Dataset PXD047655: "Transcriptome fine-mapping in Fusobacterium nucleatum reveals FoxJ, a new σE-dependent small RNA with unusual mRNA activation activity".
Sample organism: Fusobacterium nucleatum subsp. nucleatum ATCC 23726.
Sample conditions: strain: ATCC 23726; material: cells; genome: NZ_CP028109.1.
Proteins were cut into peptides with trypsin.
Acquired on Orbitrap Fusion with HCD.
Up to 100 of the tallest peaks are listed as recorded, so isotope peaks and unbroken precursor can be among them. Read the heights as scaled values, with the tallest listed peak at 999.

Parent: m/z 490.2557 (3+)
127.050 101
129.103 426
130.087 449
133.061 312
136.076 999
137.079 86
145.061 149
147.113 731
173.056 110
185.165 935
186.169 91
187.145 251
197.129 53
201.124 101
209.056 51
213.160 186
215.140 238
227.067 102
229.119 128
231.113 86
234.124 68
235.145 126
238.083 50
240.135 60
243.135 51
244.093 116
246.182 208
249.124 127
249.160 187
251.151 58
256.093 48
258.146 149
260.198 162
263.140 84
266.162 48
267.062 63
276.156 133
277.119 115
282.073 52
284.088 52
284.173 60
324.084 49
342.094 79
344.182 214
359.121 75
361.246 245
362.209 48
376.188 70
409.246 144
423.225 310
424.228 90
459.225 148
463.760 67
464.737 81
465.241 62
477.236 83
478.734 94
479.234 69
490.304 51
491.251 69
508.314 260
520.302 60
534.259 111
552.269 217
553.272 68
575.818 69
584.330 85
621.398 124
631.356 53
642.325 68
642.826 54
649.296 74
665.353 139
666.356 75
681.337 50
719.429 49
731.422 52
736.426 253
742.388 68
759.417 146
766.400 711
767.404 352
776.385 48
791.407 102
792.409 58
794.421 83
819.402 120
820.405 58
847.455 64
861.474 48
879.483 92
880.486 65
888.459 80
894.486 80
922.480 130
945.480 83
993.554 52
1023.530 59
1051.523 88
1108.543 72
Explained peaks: 147.11 (y1 +K) | 246.18 (y2 +V) | 409.25 (y3 +Y) | 508.31 (y4 +V) | 463.76 (y7(2+) +RDF) | 520.30 (y8(2+) +L) | 584.33 (y9(2+) +Q) | 173.06 (b2 +DG) | 129.10 (y1-H2O) | 130.09 (y1-NH3) | 490.30 (y4-H2O) | 575.82 (y9-NH3(2+)) | 284.09 (b3-H2O) | 681.34 (b6-H2O) | 145.06 (a2) | 362.21 (internal-VYV) | 136.08 (Imm-Y) | 137.08 (Imm-Y iso1)
Interpretation: DGEQLRDFVYVK
Match confidence: 0.90
Modified residues: none | Molecular formula: C66H101N17O21 | Error: +6.4 ppm | Matched intensity: 29% | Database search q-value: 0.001 | From protein: ADP-L-glycero-D-manno-heptose-6-epimerase (hldD, Q8RIA5) | Species: Fusobacterium nucleatum | Observed mass: 1467.745 Da
Likely also present: VITLEFEK [z=2] - 213.16 (b2) | 276.16 (y2) | 423.23 (y3) | 552.27 (y4) | 665.35 (y5) | 766.40 (y6) | 879.48 (y7)